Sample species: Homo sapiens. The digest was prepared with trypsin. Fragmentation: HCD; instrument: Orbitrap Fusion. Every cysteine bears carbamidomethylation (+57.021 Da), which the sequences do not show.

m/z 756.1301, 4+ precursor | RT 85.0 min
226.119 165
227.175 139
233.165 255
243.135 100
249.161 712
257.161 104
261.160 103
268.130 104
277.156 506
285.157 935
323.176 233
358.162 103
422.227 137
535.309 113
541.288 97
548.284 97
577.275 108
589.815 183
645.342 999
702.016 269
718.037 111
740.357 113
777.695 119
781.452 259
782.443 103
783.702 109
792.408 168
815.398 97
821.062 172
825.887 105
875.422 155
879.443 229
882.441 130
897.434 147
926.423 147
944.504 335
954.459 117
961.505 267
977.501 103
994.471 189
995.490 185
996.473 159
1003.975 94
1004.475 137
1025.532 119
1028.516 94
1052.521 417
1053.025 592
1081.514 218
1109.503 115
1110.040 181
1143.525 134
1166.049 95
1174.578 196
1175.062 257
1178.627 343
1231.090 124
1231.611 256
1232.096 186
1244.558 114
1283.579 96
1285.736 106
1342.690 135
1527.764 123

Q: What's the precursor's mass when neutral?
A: 3020.491 Da, calculated as (m/z − 1.00728) × 4.

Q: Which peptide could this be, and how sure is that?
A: NGILYLEDPVNHEWYPHYFVLTSSK
Certainty: secure, 99%
Competing matches: none

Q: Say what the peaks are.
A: 285.16 = b3 | 1053.03 = y17^2+i | 1052.52 = y17^2 | 1178.63 = y10 | 944.50 = y8 | 702.02 = y17^3 | 781.45 = y7 | 995.49 = y16-NH3^2 | 589.82 = y10^2 | 1110.04 = y18^2 | 821.06 = y20^3 | 875.42 = y21^3 | 897.43 = y14^2 | 422.23 = y4 | 1231.09 = y20^2 | 1527.76 = y12 | 954.46 = y15^2 | 535.31 = y5 | 740.36 = y18^3 | 577.28 = internal PVNHE | 257.16 = a3 | 268.13 = b3-NH3 | 358.16 = internal LED | 541.29 = y9^2 | 1166.05 = y19-NH3^2
Likely also present: YLEQLHQLYSDSFPMELR, charge 3, m/z 757.04; its peaks: 277.16 = b2 | 548.28 = y4 | 645.34 = y5 | 792.41 = y6 | 879.44 = y7 | 994.47 = y8 | 1244.56 = y10